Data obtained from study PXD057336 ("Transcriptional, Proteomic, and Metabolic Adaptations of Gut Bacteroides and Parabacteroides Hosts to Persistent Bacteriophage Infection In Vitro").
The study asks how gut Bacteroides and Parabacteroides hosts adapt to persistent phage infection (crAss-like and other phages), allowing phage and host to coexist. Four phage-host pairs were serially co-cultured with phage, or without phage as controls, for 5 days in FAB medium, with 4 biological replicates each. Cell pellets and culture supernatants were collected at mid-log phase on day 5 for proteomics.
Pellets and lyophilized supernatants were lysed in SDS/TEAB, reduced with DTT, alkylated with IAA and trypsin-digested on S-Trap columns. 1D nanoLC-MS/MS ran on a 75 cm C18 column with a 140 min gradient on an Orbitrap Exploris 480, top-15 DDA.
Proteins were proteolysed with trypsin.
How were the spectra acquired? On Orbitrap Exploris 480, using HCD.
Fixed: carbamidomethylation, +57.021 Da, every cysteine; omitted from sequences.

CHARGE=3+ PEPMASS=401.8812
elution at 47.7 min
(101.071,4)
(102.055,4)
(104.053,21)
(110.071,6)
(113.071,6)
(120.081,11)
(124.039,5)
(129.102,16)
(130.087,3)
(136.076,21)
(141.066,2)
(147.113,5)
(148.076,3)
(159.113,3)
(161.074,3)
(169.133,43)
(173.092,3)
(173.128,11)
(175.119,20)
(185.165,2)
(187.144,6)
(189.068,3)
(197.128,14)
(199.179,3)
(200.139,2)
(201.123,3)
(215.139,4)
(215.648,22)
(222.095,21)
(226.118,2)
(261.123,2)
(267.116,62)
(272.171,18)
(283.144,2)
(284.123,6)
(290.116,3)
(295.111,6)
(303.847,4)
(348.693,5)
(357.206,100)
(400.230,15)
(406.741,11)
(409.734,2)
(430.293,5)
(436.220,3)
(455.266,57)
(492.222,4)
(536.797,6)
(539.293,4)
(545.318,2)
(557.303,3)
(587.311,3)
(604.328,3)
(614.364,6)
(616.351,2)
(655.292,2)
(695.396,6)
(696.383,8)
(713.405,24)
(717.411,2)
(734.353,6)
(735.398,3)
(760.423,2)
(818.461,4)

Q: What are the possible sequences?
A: MYPVPADVRR
Match confidence: near certain

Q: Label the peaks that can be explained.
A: 104.053 = immonium M, 136.076 = immonium Y, 169.133 = int. PV-CO, 175.119 = y1, 197.128 = int. PV, 215.648 = y3 2+, 261.123 = int. YP, 267.116 = a2, 284.123 = int. PAD, 295.111 = b2, 303.847 = y8 3+, 348.693 = y6-NH3 2+, 357.206 = y6 2+, 406.741 = y7 2+, 430.293 = y3, 455.266 = y8 2+, 536.797 = y9 2+, 539.293 = int. PADVR, 545.318 = y4, 616.351 = y5, 695.396 = y6-H2O, 696.383 = y6-NH3, 713.405 = y6